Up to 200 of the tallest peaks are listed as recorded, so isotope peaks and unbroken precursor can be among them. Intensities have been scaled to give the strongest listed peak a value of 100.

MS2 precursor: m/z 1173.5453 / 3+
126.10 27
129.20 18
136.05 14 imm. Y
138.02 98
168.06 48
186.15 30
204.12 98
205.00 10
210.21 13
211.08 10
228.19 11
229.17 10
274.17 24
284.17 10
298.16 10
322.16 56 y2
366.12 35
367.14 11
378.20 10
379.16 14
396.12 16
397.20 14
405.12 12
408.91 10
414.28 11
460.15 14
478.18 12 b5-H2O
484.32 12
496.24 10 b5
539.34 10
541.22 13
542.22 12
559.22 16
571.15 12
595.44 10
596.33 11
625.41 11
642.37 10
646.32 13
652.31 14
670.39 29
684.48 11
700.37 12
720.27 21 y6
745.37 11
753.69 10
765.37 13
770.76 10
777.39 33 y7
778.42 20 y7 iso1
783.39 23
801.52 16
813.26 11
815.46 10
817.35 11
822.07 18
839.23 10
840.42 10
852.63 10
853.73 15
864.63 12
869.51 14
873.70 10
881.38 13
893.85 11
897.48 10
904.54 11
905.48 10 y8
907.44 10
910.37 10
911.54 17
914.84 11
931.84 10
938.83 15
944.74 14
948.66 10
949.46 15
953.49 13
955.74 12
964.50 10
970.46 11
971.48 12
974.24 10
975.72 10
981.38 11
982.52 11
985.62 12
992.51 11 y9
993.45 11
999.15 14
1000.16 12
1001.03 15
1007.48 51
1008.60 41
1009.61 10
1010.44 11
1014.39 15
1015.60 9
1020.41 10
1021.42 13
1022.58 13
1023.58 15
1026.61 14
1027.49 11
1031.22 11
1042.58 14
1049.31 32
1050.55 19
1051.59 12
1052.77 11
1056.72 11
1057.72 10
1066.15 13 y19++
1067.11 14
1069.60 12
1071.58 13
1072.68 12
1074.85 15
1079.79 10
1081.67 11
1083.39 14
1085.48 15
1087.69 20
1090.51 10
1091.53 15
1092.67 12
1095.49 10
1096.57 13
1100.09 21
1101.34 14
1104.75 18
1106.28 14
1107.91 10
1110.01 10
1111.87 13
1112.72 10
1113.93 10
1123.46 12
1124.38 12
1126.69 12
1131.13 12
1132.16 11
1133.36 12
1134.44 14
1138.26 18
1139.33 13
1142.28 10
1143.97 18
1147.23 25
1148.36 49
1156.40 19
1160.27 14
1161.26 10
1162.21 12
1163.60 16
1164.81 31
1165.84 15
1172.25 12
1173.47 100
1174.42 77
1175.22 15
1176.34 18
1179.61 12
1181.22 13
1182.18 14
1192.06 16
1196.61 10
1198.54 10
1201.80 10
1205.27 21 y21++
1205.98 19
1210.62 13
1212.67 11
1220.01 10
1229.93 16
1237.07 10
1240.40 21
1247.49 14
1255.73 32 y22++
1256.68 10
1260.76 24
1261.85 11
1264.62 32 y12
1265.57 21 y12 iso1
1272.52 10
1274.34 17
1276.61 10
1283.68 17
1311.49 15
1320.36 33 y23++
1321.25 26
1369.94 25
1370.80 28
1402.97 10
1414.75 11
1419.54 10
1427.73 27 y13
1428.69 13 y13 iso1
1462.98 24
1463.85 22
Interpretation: GSTYSVSVVETDYDQYALLYSQGSKGPGEDFR - 0.85
PTMs: none; Elemental formula: C155H228N38O56; Monoisotopic mass: 3517.6161 Da; Bond coverage: 12 of 31; Peptide ends: one end was not made by the enzyme; Residues the ladder does not order: G1-S5, V6-V9, D12-Y13, D14-L19, S21-G23, P27-D30, F31-R32

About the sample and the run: Sample species: Homo sapiens. Sample details: material: cerebrospinal fluid. Cleaved with trypsin. Mass spectrometer Orbitrap Fusion Lumos, fragmentation HCD. Expect fragment mass errors of up to 0.5 m/z.